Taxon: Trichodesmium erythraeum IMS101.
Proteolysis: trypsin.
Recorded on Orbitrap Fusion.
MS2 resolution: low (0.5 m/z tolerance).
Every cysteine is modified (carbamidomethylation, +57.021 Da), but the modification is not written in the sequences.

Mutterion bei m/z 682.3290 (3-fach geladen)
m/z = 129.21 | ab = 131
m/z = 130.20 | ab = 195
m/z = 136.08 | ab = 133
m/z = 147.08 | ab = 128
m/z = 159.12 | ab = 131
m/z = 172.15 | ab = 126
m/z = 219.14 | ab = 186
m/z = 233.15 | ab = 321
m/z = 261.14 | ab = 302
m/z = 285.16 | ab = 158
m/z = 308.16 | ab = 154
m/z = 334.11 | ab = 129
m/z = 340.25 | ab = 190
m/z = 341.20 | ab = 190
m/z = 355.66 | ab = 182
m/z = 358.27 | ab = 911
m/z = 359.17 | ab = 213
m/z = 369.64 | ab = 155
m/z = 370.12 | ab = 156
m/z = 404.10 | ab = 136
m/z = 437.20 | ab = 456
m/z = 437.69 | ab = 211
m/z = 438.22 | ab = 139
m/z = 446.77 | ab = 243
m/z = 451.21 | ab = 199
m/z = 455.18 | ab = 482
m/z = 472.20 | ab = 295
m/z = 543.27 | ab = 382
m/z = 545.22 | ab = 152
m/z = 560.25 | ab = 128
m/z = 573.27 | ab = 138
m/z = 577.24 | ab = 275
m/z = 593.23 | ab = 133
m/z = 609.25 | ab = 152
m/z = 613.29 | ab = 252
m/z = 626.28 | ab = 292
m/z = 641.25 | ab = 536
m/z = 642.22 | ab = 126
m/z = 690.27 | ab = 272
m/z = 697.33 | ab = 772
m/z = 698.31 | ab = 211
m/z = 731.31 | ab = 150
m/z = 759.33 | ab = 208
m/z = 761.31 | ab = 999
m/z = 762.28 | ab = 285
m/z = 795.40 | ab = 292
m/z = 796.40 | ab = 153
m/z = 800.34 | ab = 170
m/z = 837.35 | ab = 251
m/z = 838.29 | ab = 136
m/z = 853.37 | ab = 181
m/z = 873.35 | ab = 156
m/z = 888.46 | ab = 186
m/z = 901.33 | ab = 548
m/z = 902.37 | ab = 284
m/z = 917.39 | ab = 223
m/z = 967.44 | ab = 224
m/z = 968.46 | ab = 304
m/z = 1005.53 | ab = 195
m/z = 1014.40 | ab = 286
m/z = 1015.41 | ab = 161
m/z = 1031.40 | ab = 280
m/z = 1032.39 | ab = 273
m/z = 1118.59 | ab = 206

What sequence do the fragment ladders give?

Neutral precursor mass: 2043.965 Da, from m/z 682.3290 at charge 3+.

The y series goes from the C-terminus, and its starting value is water plus a proton (19.018):
y1 147.08: +128.06 = K/Q
y2 261.14: +114.06 = N
y3 358.27: +97.13 = P
y4 472.20: +113.93 = N
y5 543.27: +71.07 = A
y6 690.27: +147.00 = maybe F, or M(+15.99)
y7 761.31: +71.04 = A
y? 917.39: +156.08 = a gap, perhaps R, or G + V
y? 1031.40: +114.01 = N
MH+ exceeds the last y ion by 1013.57, corresponding to a stretch that the mass alone does not identify

b fragments, read from the N-terminus, starting with one proton (1.007):
b? 308.16: +307.15 = a gap, perhaps C(+57.02) + F, or C(+57.02) + M(+15.99)
b? 455.18: +147.02 = maybe F, or M(+15.99)
b? 641.25: +186.07 = W
b? 901.33: +260.08 = a gap, perhaps E + M, or F + L/I, or L/I + M(+15.99), or P + Y
b? 1014.40: +113.07 = L/I

These singly charged ions give only part of the sequence: (307.15 Da)(147.02 Da)W(260.08 Da)LN(156.08 Da)A(147.00 Da)ANPN(K/Q). Any L could be I.

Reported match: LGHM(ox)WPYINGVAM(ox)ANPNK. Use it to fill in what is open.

The gap of 307.15 is LGH, calculated 307.164.
The gap of 147.02 is M(ox), calculated 147.035.
The gap of 260.08 is PY, calculated 260.116.
The gap of 156.08 is GV, calculated 156.090.
The gap of 147.00 is M(ox), calculated 147.035.
The peptide's calculated mass is 2043.966 Da.

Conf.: 0.99
Assignments: imm. Y at 136.08, y1 at 147.08, imm. W at 159.12, y2 at 261.14, b3 at 308.16, y3 at 358.27, y3 iso1 at 359.17, b6++ at 369.64, b4-H2O at 437.20, b7++ at 451.21, b4 at 455.18, y4 at 472.20, y5 at 543.27, y11++ at 573.27, b10++ at 593.23, a5 at 613.29, b5 at 641.25, b5 iso1 at 642.22, y6 at 690.27, y7 at 761.31, y7 iso1 at 762.28, a7 at 873.35, b7 at 901.33, b7 iso1 at 902.37, y9 at 917.39, b8 at 1014.40, b8 iso1 at 1015.41, y10 at 1031.40